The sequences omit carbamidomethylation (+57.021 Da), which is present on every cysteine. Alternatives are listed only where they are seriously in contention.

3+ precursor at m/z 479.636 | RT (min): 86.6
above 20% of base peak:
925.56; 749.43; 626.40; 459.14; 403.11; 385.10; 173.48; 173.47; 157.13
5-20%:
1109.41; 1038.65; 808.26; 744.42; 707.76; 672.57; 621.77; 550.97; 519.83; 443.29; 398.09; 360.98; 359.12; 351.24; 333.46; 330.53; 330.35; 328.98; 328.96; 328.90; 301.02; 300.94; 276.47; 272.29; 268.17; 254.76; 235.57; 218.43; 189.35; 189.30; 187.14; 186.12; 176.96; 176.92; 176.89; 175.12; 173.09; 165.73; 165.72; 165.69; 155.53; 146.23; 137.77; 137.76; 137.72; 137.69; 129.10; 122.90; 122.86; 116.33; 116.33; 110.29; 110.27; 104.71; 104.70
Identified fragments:
175.12 y1 +R
626.40 y5
925.56 y9
1038.65 y10 +I
519.83 y10^2+
268.17 b3-18
157.13 a2
Call: LATIIGGGKPILQR, 0.90
Elemental formula: C65H117N19O17
Theoretical neutral mass: 1435.8875 Da
Share of listed intensity explained: 18%
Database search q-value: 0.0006
From protein: FAD-dependent protein C-terminal domain-containing protein (DVU_0637, Q72EE1)
Residues: 326-339
Species: Nitratidesulfovibrio vulgaris
Order not fixed by the main ion series: L1-I4, G6-K9, P10-Q13

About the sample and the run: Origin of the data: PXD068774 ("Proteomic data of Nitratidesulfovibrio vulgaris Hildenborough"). The sample was obtained from Nitratidesulfovibrio vulgaris str. Hildenborough. The study examines how the sulfonamide antibiotic sulfamethoxazole (SMX) affects the physiology and proteome of the sulfate-reducing bacterium Nitratidesulfovibrio vulgaris Hildenborough, which transforms SMX anaerobically. Triplicate cultures grown on hydrogen plus acetate with sulfate, with or without 100 µM SMX, and SMX cultures grown with lactate and sulfate were harvested in stationary phase for label-free shotgun proteomics. Experimental condition: strain: Hildenborough DSM 644; material: whole cell pellet; treatment: no sulfamethoxazole; dose: 0 µM; medium: hydrogen, acetate, sulfate; time: day 31, late stationary phase; extract: tryptic digest of crude extract. Proteolytic enzyme: trypsin. Instrument: Orbitrap Fusion (fragmentation by HCD).